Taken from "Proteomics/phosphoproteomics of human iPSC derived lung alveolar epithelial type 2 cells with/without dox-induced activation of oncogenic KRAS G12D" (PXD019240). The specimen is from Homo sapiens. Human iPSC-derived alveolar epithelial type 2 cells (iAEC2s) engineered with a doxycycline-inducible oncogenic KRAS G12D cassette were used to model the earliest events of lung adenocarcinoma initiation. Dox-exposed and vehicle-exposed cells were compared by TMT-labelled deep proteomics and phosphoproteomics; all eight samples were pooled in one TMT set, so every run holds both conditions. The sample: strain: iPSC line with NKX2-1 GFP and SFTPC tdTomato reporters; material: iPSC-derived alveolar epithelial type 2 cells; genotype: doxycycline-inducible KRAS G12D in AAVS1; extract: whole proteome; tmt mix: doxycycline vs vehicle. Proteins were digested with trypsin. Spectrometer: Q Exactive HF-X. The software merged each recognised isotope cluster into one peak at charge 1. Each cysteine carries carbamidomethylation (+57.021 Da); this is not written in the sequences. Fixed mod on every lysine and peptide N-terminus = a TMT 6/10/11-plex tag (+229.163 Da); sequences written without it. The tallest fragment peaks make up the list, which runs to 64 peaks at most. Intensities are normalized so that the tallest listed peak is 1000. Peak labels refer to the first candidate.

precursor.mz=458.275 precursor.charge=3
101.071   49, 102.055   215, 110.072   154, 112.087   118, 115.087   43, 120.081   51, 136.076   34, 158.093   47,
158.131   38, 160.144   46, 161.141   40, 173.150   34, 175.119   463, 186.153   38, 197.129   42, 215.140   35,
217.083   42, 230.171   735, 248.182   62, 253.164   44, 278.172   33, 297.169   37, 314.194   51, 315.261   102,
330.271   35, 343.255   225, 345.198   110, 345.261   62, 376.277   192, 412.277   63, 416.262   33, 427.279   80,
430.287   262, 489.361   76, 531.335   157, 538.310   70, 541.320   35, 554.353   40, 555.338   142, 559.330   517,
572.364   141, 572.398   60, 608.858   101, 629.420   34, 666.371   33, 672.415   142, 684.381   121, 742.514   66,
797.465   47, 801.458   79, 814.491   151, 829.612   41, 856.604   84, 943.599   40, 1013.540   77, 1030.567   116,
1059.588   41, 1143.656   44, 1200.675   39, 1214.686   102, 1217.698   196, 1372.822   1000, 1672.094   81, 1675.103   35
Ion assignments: y1 175.12; y4 572.36; y6 814.49; y8 1030.57; b1 343.26; b2 430.29; b3 559.33; b4 672.42; b5 801.46; y1-NH3 158.09; y2-NH3 314.19; y3-NH3 427.28; y4-H2O 554.35; y4-NH3 555.34; y4-NH3^2 278.17; y5-NH3 684.38; y6-NH3 797.47; y8-NH3 1013.54; b2-H2O 412.28; b3-H2O 541.32; a1 315.26; a3 531.34; p 1372.82; internal SE 217.08; imm. Q 101.07; imm. E 102.06; imm. R-NH3 112.09; tag ion 230.17
Leading candidate: LSELEQLRR
Assignment confidence: very high
Mods: only the fixed ones
Molecular formula: C56[13C]4H106N17[15N]O18
Intensity explained: 70%
Bonds covered: 6 of 8
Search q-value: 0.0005
Protein: Runt-related transcription factor 1 (RUNX1, Q01196)
Residues: 198-206
Organism: Homo sapiens
Measured neutral mass: 1371.803 Da
Order not shown by the fragments: Q6-R8